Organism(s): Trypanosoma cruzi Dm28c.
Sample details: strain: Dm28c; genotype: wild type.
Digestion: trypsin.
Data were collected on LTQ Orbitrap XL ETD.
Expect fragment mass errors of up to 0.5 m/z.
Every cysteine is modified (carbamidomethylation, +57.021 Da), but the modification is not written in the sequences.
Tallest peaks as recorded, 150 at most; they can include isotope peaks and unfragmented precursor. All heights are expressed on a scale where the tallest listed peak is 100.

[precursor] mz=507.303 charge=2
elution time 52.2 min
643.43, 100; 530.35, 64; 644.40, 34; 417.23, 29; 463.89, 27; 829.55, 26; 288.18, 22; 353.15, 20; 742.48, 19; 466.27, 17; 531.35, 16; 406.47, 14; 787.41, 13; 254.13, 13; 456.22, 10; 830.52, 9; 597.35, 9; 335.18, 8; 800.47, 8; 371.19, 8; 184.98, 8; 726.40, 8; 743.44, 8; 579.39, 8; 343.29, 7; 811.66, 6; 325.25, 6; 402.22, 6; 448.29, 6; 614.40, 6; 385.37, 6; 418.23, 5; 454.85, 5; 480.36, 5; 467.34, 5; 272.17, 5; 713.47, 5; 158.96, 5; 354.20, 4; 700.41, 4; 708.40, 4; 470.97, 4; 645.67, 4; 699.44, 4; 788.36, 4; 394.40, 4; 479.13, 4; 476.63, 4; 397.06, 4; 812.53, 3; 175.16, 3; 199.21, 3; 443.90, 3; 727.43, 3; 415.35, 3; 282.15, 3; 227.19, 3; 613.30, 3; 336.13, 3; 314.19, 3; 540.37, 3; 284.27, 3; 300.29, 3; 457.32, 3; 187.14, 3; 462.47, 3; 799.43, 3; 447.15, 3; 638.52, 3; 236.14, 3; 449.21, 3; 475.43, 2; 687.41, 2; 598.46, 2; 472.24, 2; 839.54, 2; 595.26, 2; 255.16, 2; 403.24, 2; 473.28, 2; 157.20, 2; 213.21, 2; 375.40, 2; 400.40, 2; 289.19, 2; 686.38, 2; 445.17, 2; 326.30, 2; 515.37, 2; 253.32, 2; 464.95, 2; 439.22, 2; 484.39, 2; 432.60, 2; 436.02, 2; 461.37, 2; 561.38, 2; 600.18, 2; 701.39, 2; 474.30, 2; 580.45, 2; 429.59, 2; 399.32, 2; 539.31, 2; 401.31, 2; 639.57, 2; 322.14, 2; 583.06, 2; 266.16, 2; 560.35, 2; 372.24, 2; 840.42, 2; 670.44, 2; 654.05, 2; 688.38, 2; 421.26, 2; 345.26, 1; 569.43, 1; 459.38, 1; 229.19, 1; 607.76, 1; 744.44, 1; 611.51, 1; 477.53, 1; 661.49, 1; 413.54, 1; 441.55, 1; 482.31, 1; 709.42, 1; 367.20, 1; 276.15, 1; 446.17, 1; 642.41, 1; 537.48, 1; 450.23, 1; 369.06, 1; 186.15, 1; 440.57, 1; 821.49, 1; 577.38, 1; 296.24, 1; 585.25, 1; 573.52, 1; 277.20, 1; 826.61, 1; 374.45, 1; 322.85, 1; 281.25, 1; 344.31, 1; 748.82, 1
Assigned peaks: y1 (175.16), b3-H2O (254.13), b3 (272.17), y2 (288.18), b4-H2O (353.15), b4-H2O+i (354.20), b4 (371.19), b4+i (372.24), y7-H2O(2+) (406.47), y3 (417.23), y3+i (418.23), y8(2+) (463.89), b5-H2O (466.27), b5-H2O+i (467.34), y4 (530.35), y4+i (531.35), b6-H2O (579.39), b6-H2O+i (580.45), b6 (597.35), b6+i (598.46), y5 (643.43), y5+i (644.40), b7-H2O (708.40), b7-H2O+i (709.42), b7 (726.40), b7+i (727.43), y6 (742.48), y6+i (743.44), y7 (829.55), y7+i (830.52), b8 (839.54), b8+i (840.42)
Best candidate: SPSVLLELR
Probability correct: 99%
Elemental formula: C45H80N12O14; Calculated mass: 1012.5917 Da; Backbone bonds with an ion: 8 of 8; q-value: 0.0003; Residues the ladder does not order: none